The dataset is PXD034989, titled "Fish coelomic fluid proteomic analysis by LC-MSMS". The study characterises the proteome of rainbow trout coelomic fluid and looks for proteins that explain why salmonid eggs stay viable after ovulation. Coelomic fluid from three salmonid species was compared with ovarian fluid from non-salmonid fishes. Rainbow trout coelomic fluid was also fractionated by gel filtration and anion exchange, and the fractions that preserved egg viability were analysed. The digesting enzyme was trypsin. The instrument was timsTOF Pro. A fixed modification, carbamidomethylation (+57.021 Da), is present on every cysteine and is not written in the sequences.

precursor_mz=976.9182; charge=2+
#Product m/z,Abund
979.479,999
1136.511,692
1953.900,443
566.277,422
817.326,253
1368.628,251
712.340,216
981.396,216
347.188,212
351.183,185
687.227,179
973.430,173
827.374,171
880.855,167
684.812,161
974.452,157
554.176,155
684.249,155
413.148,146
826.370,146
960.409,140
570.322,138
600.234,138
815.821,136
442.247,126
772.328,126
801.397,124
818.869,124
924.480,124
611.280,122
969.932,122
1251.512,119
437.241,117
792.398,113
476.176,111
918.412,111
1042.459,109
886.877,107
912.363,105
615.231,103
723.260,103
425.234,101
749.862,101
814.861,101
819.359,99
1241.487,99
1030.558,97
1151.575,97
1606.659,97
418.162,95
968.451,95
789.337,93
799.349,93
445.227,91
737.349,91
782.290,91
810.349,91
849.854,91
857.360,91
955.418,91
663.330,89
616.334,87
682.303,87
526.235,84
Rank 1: GSGDTGDNIYFNTDFAMK (probable, 90%)
Error: -2.0 ppm; Matched intensity: 24%; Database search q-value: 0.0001; Protein match: chitinase (LOC109049481, A0A8C1PF88); Location: 222-239; Observed mass: 1951.822 Da; Order not shown by the fragments: G1-D4, G6-D7, N8-I9, D14-K18
Fragment matches: y9 = 1136.511, b9 = 817.326, y6 = 712.340, b8-NH3 = 687.227, y8 = 973.430, y7 = 826.370, y14++ = 818.869, y5 = 611.280, b12 = 1241.487, b5 = 418.162, a9 = 789.337, y14-NH3++ = 810.349, y8-H2O = 955.418, y11++ = 682.303